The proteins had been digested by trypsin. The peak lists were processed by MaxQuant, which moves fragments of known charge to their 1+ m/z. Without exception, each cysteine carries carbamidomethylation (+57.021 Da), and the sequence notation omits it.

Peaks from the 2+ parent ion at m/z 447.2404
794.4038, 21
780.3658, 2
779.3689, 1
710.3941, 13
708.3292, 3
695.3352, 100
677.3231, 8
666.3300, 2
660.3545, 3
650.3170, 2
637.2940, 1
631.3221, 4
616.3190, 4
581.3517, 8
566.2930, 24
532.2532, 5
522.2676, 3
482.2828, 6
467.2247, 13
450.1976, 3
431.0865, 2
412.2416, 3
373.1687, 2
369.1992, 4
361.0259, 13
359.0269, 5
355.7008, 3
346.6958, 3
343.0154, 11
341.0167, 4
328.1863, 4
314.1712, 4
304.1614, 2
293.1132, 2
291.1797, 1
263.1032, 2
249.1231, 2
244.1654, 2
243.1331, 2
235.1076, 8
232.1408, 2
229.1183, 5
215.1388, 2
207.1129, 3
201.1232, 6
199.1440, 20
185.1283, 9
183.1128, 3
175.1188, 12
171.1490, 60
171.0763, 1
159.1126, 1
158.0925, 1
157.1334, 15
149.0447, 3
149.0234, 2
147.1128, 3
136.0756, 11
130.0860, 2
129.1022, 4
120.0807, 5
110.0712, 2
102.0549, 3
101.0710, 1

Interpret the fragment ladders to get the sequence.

In neutral form, the 2+ precursor at m/z 447.2404 has a mass of 892.466 Da.

y ions read from the C-terminal end; the starting point is water plus a proton (19.018):
y1 175.1188: +156.1010 = R
y2 304.1614: +129.0426 = E
y3 467.2247: +163.0633 = Y
y4 566.2930: +99.0683 = V
y5 695.3352: +129.0422 = E
y6 794.4038: +99.0686 = V
End of the y ladder to MH+: 99.07 = V

b ladder, read from the N-terminal end, beginning with a proton (1.007):
b2 199.1440: +198.1367 = a gap consistent with V + V
b3 328.1863: +129.0423 = E

Assigned peptide VVEVYER, theoretical mass 892.465 Da.

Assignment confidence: 99%
Peak identities:
  175.1188 y(1)
  304.1614 y(2)
  467.2247 y(3)
  566.2930 y(4)
  695.3352 y(5)
  794.4038 y(6)
  199.1440 b(2)
  328.1863 b(3)
  158.0925 y(1)-NH3
  450.1976 y(3)-NH3
  677.3231 y(5)-H2O
  171.1490 a(2)
  201.1232 VE-CO internal
  229.1183 VE internal
  293.1132 YE internal
  102.0549 Imm-E
  136.0756 Imm-Y